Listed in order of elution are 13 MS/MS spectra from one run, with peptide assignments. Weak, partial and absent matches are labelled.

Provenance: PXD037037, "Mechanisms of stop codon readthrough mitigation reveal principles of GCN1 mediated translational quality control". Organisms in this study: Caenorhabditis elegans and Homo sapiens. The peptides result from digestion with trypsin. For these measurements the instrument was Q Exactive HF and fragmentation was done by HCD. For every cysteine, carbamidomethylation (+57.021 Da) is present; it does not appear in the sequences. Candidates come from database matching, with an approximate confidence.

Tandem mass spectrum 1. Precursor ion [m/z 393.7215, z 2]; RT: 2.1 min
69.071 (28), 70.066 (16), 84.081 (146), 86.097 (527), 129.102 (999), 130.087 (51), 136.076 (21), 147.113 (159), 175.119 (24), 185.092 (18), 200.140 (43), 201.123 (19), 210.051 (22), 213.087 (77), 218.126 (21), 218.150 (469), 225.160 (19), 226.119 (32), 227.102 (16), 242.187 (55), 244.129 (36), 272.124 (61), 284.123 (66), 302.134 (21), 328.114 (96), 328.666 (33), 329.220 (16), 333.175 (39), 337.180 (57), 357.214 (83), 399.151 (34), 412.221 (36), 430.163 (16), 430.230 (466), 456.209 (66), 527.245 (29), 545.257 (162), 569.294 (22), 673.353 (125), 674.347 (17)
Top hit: IKDPDAK
Certainty: 95%
Other candidates: none
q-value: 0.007; Species: Caenorhabditis elegans; Neutral mass: 785.428 Da
Fragment ions: immonium P at 70.07, immonium K-NH3 at 84.08, immonium L/I at 86.10, y1-H2O at 129.10, y1-NH3 at 130.09, y1 at 147.11, int(DP-CO) at 185.09, y2-H2O at 200.14, y2-NH3 at 201.12, int(DP) at 213.09, y2 at 218.15, b2-NH3 at 225.16, b2 at 242.19, int(KD) at 244.13, int(PDA) at 284.12, int(DPD) at 328.11, y6-NH3++ at 328.67, a3 at 329.22, y3 at 333.18, y6++ at 337.18, b3 at 357.21, int(DPDA) at 399.15, y4-H2O at 412.22, y4 at 430.23, int(KDPD) at 456.21, y5-H2O at 527.25, y5 at 545.26, b5 at 569.29, y6 at 673.35

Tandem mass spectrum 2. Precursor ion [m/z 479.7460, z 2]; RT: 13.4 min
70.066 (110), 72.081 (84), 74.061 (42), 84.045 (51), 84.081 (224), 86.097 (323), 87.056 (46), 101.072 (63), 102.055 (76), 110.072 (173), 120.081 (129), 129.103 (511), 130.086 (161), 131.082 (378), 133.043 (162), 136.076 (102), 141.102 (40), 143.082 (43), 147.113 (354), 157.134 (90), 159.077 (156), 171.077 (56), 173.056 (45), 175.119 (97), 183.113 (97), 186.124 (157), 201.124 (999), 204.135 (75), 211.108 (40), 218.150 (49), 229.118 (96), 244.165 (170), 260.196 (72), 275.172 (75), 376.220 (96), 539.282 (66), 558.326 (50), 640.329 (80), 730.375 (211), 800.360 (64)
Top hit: DIGDEGKPK
Certainty: 70%
Other candidates: other, probability 30%
Neutral mass: 957.477 Da
Fragment ions: immonium P at 70.07, immonium E-H2O at 84.05, immonium K-NH3 at 84.08, immonium L/I at 86.10, immonium E at 102.06, y1-H2O at 129.10, y1-NH3 at 130.09, y1 at 147.11, int(GD) at 173.06, int(GK) at 186.12, a2 at 201.12, b2-H2O at 211.11, b2 at 229.12, y2 at 244.17, y5 at 558.33, y7 at 730.38
Probably co-isolated: SACTYTGAK (2+, m/z 479.72): b2 at 159.08, y2 at 218.15, y3 at 275.17, y4 at 376.22, y5 at 539.28, y6 at 640.33, y7 at 800.36

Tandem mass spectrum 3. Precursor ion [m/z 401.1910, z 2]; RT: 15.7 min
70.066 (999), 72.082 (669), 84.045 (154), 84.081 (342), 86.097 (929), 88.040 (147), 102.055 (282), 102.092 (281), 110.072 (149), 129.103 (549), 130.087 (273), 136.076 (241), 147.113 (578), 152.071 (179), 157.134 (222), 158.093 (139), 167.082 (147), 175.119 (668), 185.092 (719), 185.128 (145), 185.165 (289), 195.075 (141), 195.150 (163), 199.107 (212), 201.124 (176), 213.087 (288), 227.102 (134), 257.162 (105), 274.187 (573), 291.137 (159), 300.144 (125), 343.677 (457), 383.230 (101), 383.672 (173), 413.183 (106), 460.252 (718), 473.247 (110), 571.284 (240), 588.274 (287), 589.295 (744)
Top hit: DPEGEVR
Certainty: 95%
Other candidates: none
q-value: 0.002; Species: Caenorhabditis elegans; Neutral mass: 800.367 Da
Fragment ions: immonium P at 70.07, immonium V at 72.08, immonium E-H2O at 84.05, a1 at 88.04, immonium E at 102.06, y1-NH3 at 158.09, y1 at 175.12, a2 at 185.09, b2-H2O at 195.08, int(PE-CO) at 199.11, b2 at 213.09, int(PE) at 227.10, y2-NH3 at 257.16, y2 at 274.19, y6++ at 343.68, y4 at 460.25, y5-H2O at 571.28, y5 at 589.30

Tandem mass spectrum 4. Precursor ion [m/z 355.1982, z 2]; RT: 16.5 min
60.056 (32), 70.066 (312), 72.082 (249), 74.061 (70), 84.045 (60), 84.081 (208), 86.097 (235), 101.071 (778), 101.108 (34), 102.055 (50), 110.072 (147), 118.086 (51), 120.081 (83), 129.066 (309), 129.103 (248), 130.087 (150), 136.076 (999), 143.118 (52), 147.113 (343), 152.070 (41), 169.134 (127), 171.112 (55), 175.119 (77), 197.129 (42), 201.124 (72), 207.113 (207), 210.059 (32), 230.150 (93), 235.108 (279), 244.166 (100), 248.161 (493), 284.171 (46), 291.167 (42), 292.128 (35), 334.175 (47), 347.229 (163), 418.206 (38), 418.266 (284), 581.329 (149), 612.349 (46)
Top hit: GAYAVTK
Certainty: 85%
Other candidates: other, probability 15%
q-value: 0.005; Species: Caenorhabditis elegans; Neutral mass: 708.382 Da
Fragment ions: immonium V at 72.08, immonium T at 74.06, immonium K-NH3 at 84.08, a2 at 101.07, immonium K at 101.11, b2 at 129.07, y1-H2O at 129.10, y1-NH3 at 130.09, immonium Y at 136.08, int(AV-CO) at 143.12, y1 at 147.11, int(AV) at 171.11, y4-NH3++ at 201.12, int(AY-CO) at 207.11, y2-H2O at 230.15, int(AY) at 235.11, y2 at 248.16, y5++ at 291.17, b3 at 292.13, int(YAV) at 334.18, y3 at 347.23, y4 at 418.27, y5 at 581.33

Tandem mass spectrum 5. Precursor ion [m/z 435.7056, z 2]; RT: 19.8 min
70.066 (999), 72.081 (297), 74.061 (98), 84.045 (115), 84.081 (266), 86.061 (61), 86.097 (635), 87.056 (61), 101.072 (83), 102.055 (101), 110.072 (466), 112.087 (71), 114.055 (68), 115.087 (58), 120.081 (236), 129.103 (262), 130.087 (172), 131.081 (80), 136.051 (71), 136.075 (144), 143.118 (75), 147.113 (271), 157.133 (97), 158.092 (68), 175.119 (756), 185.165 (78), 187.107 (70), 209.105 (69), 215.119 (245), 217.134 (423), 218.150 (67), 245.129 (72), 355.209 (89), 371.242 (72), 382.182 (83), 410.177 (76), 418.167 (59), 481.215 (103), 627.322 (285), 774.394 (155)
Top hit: unidentified
Neutral mass: 869.397 Da

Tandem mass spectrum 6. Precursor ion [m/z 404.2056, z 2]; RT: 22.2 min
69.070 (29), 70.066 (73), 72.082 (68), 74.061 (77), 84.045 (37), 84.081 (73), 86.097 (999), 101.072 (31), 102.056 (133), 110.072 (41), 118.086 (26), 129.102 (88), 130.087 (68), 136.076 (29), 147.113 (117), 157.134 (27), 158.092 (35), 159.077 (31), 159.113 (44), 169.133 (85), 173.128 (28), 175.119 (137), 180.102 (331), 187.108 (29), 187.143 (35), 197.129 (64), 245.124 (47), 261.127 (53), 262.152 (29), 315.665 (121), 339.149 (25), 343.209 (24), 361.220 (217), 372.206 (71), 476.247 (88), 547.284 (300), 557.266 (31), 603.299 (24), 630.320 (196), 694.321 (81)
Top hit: no reliable match
Neutral mass: 806.397 Da

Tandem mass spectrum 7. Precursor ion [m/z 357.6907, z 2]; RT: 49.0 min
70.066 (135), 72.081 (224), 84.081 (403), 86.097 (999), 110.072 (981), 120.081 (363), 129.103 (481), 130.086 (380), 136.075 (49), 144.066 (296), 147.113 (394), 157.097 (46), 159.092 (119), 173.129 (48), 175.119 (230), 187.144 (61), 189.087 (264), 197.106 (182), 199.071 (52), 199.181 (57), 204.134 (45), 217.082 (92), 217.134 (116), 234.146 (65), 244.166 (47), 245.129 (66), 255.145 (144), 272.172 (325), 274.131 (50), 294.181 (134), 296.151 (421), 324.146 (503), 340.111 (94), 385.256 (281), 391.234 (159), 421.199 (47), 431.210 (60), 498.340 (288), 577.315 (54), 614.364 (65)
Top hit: not identified
Neutral mass: 713.367 Da

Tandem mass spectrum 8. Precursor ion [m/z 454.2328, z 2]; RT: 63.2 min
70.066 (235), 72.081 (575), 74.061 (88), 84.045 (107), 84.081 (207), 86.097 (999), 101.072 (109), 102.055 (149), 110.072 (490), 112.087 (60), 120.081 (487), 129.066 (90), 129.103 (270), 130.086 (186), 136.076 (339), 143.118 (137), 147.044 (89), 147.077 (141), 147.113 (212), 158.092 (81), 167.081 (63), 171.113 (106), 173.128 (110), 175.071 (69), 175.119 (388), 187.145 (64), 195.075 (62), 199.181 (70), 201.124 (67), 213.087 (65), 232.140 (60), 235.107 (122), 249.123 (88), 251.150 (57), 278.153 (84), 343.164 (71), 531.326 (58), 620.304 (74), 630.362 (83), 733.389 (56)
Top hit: SSLDNIMK
Certainty: 75%
Other candidates: other, probability 25%
Neutral mass: 906.451 Da
Fragment ions: immonium K-NH3 at 84.08, immonium L/I at 86.10, y1-H2O at 129.10, y1-NH3 at 130.09, a2 at 147.08, y1 at 147.11, b2 at 175.07, y2 at 278.15, y5 at 620.30, y6 at 733.39

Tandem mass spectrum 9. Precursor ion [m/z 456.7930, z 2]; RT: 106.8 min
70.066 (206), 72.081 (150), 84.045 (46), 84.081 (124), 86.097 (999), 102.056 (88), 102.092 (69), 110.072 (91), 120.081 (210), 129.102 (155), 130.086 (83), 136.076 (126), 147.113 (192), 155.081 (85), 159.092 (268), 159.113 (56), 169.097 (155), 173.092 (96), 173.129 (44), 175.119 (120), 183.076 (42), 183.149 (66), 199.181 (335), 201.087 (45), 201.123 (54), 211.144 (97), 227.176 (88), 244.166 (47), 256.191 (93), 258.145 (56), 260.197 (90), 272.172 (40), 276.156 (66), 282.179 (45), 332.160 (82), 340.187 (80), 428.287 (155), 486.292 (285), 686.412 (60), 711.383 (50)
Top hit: LLSIPLEK
Certainty: 70%
Other candidates: other, probability 30%
Neutral mass: 911.571 Da
Fragment ions: immonium P at 70.07, immonium E-H2O at 84.05, immonium K-NH3 at 84.08, immonium L/I at 86.10, immonium E at 102.06, y1-H2O at 129.10, y1-NH3 at 130.09, y1 at 147.11, int(LS-CO) at 173.13, int(IP-CO) at 183.15, a2 at 199.18, int(LS) at 201.12, int(IP) at 211.14, b2 at 227.18, y2-H2O at 258.15, y2 at 276.16, int(PLE) at 340.19, y4 at 486.29, y6 at 686.41

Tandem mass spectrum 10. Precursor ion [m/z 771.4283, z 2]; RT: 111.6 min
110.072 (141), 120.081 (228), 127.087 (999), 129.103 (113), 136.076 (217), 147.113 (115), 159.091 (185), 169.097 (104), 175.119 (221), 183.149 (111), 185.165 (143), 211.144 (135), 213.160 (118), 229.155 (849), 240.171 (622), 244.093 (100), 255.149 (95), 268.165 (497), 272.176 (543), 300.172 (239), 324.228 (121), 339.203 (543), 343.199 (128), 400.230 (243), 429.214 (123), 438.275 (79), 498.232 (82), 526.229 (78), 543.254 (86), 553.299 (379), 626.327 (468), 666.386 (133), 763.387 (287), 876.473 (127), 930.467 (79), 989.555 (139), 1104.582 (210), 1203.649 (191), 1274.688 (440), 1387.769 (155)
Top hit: not identified
Neutral mass: 1540.842 Da

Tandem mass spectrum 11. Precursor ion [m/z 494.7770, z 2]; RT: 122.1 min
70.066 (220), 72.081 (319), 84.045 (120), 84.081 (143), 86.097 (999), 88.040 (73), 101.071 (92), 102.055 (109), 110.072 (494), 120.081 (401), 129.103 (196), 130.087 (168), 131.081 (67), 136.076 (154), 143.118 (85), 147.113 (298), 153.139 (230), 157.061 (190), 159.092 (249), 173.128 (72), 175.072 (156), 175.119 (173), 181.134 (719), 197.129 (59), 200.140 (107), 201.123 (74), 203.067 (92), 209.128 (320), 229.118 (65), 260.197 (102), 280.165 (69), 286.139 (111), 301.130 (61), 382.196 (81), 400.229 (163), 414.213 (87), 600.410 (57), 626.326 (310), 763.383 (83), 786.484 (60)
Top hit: SDWNLLLK
Certainty: 80%
Other candidates: other, probability 20%
Neutral mass: 987.539 Da
Fragment ions: immonium K-NH3 at 84.08, immonium L/I at 86.10, immonium D at 88.04, y1-H2O at 129.10, y1-NH3 at 130.09, y1 at 147.11, immonium W at 159.09, a2 at 175.07, b2 at 203.07, y2 at 260.20, int(WNL) at 414.21, y5 at 600.41, y6 at 786.48

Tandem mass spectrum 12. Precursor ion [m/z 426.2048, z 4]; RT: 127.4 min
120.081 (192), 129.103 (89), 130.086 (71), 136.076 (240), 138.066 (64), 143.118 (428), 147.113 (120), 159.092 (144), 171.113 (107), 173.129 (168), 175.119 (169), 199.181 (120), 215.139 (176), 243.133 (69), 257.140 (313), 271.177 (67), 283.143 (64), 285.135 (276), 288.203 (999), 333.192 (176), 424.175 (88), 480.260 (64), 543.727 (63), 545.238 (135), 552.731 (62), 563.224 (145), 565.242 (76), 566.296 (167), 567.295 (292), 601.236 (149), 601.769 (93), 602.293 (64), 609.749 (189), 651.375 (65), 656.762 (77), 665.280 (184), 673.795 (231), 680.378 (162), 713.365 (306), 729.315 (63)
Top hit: unknown
Neutral mass: 1700.790 Da

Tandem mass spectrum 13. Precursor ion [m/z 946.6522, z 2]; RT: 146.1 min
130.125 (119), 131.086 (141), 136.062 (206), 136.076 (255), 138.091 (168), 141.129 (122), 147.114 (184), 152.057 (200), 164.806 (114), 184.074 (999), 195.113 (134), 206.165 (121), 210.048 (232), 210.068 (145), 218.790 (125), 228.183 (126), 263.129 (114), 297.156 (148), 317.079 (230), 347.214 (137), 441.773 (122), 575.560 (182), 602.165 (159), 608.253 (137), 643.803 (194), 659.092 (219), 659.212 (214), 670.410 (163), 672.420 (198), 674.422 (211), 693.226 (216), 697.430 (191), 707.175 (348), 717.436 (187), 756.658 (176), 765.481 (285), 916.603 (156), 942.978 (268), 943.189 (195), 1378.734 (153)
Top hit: unidentified
Neutral mass: 1891.290 Da